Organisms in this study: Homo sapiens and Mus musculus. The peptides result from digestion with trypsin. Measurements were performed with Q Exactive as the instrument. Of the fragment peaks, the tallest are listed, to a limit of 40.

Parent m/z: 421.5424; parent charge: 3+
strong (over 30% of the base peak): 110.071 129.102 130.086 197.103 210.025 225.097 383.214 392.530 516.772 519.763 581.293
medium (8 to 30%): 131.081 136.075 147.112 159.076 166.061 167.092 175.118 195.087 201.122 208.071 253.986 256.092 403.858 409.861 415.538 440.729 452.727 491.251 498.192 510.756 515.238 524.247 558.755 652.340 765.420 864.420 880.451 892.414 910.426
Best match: SHGTDLYRGEK
Assignment confidence: high
Explained intensity: 65%
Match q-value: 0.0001
Protein: Corepressor interacting with RBPJ 1 (CIR1, Q86X95)
Protein positions: 423-433
Species: Homo sapiens
Measured neutral mass: 1261.605 Da
Ion assignments:
m/z 225.097: b2
m/z 519.763: y9(2+)
m/z 392.530: y10(3+)
m/z 129.102: y1-H2O
m/z 383.214: y6(2+)
m/z 110.071: immonium H
m/z 197.103: a2
m/z 130.086: y1-NH3
m/z 147.112: y1
m/z 652.340: y5
m/z 136.075: immonium Y
m/z 498.192: b5
m/z 195.087: int HG
m/z 880.451: y7
m/z 440.729: y7(2+)
m/z 167.092: y3(2+)
m/z 491.251: y8(2+)
m/z 558.755: b10(2+)
m/z 510.756: y9-H2O(2+)
m/z 131.081: int GT-CO
m/z 415.538: p-H2O(3+)
m/z 765.420: y6
m/z 159.076: int GT